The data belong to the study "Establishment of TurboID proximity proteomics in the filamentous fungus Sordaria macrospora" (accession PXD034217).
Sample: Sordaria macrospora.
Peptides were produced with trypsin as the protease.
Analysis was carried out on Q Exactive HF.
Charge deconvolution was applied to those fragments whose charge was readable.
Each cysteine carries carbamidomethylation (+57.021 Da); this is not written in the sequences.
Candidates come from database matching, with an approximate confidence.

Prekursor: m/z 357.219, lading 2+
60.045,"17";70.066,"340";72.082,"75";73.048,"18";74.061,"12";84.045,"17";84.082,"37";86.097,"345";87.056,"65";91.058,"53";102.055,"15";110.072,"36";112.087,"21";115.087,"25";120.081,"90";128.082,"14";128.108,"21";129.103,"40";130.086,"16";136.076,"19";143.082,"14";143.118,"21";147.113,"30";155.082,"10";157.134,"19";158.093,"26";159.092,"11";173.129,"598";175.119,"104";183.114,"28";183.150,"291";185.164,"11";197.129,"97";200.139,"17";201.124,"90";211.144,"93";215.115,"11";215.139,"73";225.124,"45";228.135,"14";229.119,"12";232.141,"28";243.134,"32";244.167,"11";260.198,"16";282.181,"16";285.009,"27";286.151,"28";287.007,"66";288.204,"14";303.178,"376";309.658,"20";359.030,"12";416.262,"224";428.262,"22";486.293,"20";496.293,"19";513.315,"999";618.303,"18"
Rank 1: SIPIAGR (confidence 95%)
PTMs: none
Monoisotopic mass: 712.4232 Da
Cleavages seen: 5 of 6
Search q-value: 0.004
Observed mass: 712.423 Da
Fragment assignments: 60.045 -> a1, 70.066 -> immonium P, 86.097 -> immonium L/I, 112.087 -> immonium R-NH3, 158.093 -> y1-NH3, 173.129 -> a2, 175.119 -> y1, 183.114 -> b2-H2O, 183.150 -> int IP-CO, 201.124 -> b2, 211.144 -> int IP, 215.115 -> y2-NH3, 232.141 -> y2, 282.181 -> int PIA, 286.151 -> y3-NH3, 303.178 -> y3, 416.262 -> y4, 496.293 -> y5-NH3, 513.315 -> y5